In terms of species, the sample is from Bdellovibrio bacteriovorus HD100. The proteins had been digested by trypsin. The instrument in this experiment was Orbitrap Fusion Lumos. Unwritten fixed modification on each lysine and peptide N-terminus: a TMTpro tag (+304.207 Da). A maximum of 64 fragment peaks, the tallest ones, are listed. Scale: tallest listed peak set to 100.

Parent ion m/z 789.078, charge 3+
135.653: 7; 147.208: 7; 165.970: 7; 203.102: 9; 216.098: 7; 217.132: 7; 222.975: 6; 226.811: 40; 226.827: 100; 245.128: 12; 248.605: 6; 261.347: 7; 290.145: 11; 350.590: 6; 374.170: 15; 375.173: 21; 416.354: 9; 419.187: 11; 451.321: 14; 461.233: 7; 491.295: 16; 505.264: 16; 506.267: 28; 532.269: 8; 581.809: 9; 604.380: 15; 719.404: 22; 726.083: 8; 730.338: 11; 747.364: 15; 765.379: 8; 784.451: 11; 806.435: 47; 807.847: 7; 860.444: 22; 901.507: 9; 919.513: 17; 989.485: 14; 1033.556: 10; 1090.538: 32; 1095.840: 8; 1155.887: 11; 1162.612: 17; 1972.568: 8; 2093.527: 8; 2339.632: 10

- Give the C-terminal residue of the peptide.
  Arginine, symbol R.

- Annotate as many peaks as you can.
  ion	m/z
y2 +DR	290.145
y3 +E	419.187
y4 +I	532.269
y6 +NT	747.364
y7 +L	860.444
y8 +E	989.485
y9 +T	1090.538
b1 +W	491.295
b2 +I	604.380
b3 +D	719.404
b4 +S	806.435
b5 +I	919.513
b6 +N	1033.556
b7 +E	1162.612
y6-NH3	730.338
b5-H2O	901.507

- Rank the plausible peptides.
  WIDSINELTELNTIEDR 99%

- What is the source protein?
  Ribonucleoside-diphosphate reductase subunit beta (nrdB, Q6MLM4), residues 147 to 163.

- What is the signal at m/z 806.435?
  The ion b4 accounts for m/z 806.435: the first 4 residues (WIDS), charge 1+.

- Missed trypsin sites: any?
  It has none.

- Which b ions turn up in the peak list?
  b1, b2, b3, b4, b5, b6 and b7.